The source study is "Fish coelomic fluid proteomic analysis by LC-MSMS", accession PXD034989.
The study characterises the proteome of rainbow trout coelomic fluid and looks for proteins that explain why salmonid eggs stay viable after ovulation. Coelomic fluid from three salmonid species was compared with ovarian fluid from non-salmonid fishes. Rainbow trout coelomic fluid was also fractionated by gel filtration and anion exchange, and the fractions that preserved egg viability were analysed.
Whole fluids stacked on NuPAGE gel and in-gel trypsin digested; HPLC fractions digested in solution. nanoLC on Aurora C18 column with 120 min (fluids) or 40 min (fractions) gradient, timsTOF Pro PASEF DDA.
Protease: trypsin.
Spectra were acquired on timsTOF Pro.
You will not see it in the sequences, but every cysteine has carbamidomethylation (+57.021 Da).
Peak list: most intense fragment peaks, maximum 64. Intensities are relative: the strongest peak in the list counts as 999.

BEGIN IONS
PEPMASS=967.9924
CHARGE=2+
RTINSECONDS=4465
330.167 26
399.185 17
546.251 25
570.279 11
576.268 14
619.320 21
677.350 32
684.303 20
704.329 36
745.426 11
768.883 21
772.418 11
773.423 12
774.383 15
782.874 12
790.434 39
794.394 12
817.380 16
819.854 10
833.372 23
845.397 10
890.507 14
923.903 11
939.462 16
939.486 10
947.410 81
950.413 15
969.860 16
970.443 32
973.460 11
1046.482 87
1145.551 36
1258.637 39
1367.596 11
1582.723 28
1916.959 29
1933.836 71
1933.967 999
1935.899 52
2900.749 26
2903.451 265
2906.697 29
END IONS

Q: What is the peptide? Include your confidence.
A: LTDISFLVVNEQDAQSR
Est. probability: 99%
Next best: none

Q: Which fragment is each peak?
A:
1046.482 y9+
947.410 y8+
790.434 b7+
1258.637 y11+
1145.551 y10+
704.329 y6+
677.350 b6+
330.167 b3+
833.372 y7+
576.268 y5+
772.418 b7-H2O+